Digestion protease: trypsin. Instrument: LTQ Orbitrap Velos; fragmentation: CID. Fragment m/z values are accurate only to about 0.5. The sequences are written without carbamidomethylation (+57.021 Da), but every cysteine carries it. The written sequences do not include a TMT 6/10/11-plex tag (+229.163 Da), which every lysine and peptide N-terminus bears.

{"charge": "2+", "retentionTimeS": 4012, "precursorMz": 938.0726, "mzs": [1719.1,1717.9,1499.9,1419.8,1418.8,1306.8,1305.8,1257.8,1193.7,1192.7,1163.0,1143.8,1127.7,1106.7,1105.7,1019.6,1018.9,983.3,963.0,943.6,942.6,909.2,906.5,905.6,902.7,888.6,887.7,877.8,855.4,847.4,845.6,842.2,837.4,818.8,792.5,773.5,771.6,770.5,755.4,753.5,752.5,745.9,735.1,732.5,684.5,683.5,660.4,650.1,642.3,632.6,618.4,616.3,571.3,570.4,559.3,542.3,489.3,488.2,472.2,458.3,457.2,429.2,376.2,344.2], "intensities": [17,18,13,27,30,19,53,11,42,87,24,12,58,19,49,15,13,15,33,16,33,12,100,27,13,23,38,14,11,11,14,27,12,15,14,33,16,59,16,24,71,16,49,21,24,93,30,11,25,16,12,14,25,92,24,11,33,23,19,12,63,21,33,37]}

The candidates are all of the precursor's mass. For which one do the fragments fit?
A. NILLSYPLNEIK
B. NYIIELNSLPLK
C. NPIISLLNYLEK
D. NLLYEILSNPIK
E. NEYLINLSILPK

Option A, NILLSYPLNEIK. Matched ions (b and y): 19 for A, 5 for B, 5 for C, 8 for D and 3 for E.

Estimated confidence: 99%
Peak assignments: 344.2 b1, 376.2 y1, 429.2 a2, 457.2 b2, 458.3 b2 iso1, 472.2 y2-NH3 or y6^2, 489.3 y2, 542.3 a3, 570.4 b3, 571.3 b3 iso1, 618.4 y3, 683.5 b4, 684.5 b4 iso1, 732.5 y4, 752.5 b5-H2O, 770.5 b5, 771.6 b5 iso1, 845.6 y5, 942.6 y6, 943.6 y6 iso1, 1105.7 y7, 1106.7 y7 iso1, 1143.8 b8, 1192.7 y8, 1193.7 y8 iso1, 1257.8 b9, 1305.8 y9, 1306.8 y9 iso1, 1418.8 y10, 1419.8 y10 iso1, 1499.9 b11